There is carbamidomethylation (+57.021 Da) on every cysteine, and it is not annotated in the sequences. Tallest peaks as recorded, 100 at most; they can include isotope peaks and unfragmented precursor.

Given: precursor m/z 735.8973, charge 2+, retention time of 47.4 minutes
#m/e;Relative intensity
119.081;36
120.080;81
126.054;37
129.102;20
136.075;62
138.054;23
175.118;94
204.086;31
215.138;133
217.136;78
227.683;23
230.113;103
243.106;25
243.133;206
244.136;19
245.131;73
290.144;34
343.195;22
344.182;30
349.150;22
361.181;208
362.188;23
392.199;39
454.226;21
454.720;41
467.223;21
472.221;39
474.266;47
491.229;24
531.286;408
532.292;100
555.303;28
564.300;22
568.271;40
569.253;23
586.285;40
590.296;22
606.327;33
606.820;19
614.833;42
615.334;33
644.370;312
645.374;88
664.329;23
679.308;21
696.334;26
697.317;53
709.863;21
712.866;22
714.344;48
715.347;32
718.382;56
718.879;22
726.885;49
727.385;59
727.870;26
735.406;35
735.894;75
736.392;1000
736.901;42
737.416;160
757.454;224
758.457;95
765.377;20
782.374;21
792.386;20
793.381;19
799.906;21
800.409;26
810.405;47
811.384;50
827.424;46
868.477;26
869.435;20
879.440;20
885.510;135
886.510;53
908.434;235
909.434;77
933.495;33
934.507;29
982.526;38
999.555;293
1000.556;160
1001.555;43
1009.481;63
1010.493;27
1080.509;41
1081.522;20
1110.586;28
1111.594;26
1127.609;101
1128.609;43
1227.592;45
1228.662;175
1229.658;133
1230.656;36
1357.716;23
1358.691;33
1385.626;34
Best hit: IETQNQLLGIADR, probability 0.99
Modifications: none
Formula: C62H107N19O22
Mass error: -2.6 ppm
Bond coverage: 12 of 12
Source protein: Dysferlin (DYSF, O75923)
Observed mass: 1469.780 Da
Marked peaks:
- 531.286: y5
- 644.370: y6
- 999.555: y9
- 757.454: y7
- 361.181: y3
- 243.133: b2
- 1228.662: y11
- 1000.556: y9 isotope
- 885.510: y8
- 215.138: a2
- 1229.658: y11 isotope
- 230.113: int(TQ)
- 1127.609: y10
- 532.292: y5 isotope
- 758.457: y7 isotope
- 175.118: y1
- 645.374: y6 isotope
- 735.894: parent 2+
- 727.385: parent-NH3 2+
- 697.317: b6-NH3
- 886.510: y8 isotope
- 726.885: parent-H2O 2+
- 714.344: b6
- 810.405: b7-NH3
- 474.266: y4
- 827.424: b7
- 1001.555: y9 2nd isotope
- 1128.609: y10 isotope
- 614.833: y11 2+
- 586.285: b5
- 568.271: b5-H2O
- 982.526: y9-NH3
- 1230.656: y11 2nd isotope
- 290.144: y2
- 606.327: y11-NH3 2+
- 615.334: y11 2+ isotope
- 715.347: b6 isotope
- 344.182: b3
- 1110.586: y10-NH3
- 555.303: y10-H2O 2+
- 696.334: b6-H2O
- 868.477: y8-NH3
- 1111.594: y10-NH3 isotope
- 243.106: int(QN)
- 362.188: y3 isotope
- 569.253: b5-NH3
- 1357.716: y12
- 454.226: b4-H2O
- 244.136: b2 isotope
Probably mixed in: MLFATPPSSTYEK [z=2] - b2 245.131, b3 392.199, y7 811.384, y8 908.434, y9 1009.481, y11 1227.592

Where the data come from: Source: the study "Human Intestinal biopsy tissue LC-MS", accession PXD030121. The sample was sourced from Homo sapiens. Sample conditions: material: colon biopsy tissue; clinical group: severe ulcerative colitis; treatment: none (no infliximab history). Cleaved with trypsin. Peptides were fragmented with HCD and the spectra were recorded on Orbitrap Exploris 480.